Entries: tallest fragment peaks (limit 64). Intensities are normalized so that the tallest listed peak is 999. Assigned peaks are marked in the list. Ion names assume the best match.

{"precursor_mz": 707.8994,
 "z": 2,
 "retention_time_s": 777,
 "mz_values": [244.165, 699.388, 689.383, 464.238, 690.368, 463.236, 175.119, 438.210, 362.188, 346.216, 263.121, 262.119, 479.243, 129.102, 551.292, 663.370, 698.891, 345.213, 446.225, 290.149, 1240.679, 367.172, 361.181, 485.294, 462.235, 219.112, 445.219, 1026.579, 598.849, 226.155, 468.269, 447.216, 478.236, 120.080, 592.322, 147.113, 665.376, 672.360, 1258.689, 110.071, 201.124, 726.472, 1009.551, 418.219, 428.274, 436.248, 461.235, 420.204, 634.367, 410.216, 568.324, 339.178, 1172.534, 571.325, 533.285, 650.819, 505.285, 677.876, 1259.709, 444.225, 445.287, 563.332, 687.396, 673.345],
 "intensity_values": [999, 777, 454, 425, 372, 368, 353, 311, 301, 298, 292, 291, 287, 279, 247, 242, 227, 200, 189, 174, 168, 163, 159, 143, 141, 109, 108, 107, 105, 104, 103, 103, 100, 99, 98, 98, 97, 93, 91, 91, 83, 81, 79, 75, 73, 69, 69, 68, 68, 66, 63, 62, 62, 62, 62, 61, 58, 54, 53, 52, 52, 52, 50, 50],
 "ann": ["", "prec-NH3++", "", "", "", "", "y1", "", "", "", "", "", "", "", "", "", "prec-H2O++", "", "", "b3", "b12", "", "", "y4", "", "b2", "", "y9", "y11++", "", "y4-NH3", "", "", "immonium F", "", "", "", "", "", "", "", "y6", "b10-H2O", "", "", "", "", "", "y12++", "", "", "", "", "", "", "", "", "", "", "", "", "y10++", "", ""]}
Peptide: FAAVNGELKPGRR
Conf.: very strong
Mass error: +0.1 ppm | Intensity explained: 24% | Backbone bonds with an ion: 7 of 12 | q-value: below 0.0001 | From protein: Kelch repeat-containing protein (Amuc_1425, B2UKX4) | Residues: 305-317 | Species: Akkermansia muciniphila | Order taken from the database: N5-E7, L8-K9, P10-R12

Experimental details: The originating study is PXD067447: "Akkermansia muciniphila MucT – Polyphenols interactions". Taxon: Akkermansia muciniphila ATCC BAA-835. Protein cleavage by trypsin. MS2 spectra: HCD, acquired on Orbitrap Exploris 480.